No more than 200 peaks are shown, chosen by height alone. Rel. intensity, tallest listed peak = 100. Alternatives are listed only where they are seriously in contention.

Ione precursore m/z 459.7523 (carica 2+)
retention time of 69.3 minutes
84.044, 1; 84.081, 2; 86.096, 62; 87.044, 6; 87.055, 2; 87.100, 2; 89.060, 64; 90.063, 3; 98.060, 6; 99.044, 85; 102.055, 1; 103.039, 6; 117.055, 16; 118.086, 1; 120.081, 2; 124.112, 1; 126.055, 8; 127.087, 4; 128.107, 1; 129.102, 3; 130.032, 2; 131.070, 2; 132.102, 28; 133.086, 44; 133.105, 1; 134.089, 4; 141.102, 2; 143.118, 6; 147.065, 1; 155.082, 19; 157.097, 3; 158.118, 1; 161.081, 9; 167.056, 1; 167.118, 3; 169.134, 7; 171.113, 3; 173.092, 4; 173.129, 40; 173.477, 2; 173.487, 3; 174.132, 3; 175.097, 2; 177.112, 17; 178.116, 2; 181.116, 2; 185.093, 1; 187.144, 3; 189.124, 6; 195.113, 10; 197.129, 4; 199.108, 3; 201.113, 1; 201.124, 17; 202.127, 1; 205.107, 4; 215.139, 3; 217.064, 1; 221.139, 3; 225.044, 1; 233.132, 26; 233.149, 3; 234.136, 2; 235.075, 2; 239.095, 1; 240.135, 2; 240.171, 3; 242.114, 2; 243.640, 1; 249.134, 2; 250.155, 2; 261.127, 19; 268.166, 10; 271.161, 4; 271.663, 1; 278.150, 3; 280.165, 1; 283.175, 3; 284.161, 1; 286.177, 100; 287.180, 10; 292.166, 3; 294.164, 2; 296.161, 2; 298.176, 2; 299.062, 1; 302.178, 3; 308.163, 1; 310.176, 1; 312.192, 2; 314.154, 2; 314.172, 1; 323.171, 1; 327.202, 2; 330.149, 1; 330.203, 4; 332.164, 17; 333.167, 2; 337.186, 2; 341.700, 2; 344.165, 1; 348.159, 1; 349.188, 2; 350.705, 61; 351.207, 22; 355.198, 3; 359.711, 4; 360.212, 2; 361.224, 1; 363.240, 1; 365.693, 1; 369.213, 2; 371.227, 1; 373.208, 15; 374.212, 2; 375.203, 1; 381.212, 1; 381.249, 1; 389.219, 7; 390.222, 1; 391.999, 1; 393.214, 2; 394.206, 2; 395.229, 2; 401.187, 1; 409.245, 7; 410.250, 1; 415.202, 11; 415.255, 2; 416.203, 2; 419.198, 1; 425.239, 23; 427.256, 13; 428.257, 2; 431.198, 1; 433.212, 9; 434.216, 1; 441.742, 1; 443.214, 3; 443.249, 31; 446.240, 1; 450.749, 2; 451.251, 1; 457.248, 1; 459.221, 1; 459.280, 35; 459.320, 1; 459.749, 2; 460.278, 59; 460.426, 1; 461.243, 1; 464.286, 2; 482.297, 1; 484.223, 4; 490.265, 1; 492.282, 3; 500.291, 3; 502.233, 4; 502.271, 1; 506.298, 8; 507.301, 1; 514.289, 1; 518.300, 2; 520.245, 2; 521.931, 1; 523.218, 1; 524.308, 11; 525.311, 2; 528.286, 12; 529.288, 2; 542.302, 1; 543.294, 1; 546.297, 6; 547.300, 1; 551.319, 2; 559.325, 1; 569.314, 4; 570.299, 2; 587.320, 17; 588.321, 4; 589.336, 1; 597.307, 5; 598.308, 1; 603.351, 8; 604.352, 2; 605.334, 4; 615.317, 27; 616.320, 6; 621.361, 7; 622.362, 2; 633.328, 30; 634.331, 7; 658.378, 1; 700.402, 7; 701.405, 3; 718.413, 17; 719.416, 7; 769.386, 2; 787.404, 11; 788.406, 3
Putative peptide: M[Oxidation]IATISPGI
Assignment confidence: 99%
Molecular formula: C40H71N9O13S
Calculated mass: 917.4892 Da
Precursor mass error: +0.9 ppm
Explained intensity: 33%
Backbone bonds with an ion: 7 of 8
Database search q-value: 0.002
Species: Homo sapiens
Order not fixed by the main ion series: M1-I2
Assigned peaks: [(86.10, "immonium L/I"), (87.10, "immonium L/I 13C"), (132.10, "y1"), (133.11, "y1 13C"), (171.11, "y2-H2O"), (189.12, "y2"), (197.13, "b2-CH4SO"), (233.13, "a2"), (234.14, "a2 13C"), (242.11, "internal-SPG"), (261.13, "b2"), (268.17, "y3-H2O"), (286.18, "y3"), (287.18, "y3 13C"), (314.15, "b3-H2O"), (332.16, "b3"), (333.17, "b3 13C"), (355.20, "y4-H2O"), (369.21, "b4-CH4SO"), (373.21, "y4"), (374.21, "y4 13C"), (415.20, "b4-H2O"), (416.20, "b4-H2O 13C"), (433.21, "b4"), (434.22, "b4 13C"), (450.75, "p-H2O++"), (451.25, "p-H2O++ 13C"), (459.75, "p++"), (482.30, "b5-CH4SO"), (518.30, "a5"), (528.29, "b5-H2O"), (529.29, "b5-H2O 13C"), (546.30, "b5"), (547.30, "b5 13C"), (605.33, "a6"), (615.32, "b6-H2O"), (616.32, "b6-H2O 13C"), (633.33, "b6"), (634.33, "b6 13C"), (658.38, "y7"), (769.39, "b8-H2O"), (787.40, "b8"), (788.41, "b8 13C")]
Another precursor seems to contribute: SLPPPPPTL, 2+, precursor 459.77. Ions: b2 201.12, y2 233.15, b3 298.18, y3 330.20, b4 395.23, y4 427.26, b5 492.28, y5 524.31, b6 589.34, y6 621.36, y7 718.41

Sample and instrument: This sample is of Homo sapiens origin. Sample details: run type: fraction series; strain: SK-N-MC expressing HLA-A*02:01; material: cells; health: Ewing sarcoma; treatment: interferon gamma; dose: 100 IU/mL; time: 24 h; extract: HLA class I peptides (bb7.2 immunoprecipitation); fraction: 1. These are peptides measured without any protease digest. Acquisition: HCD on Orbitrap Fusion.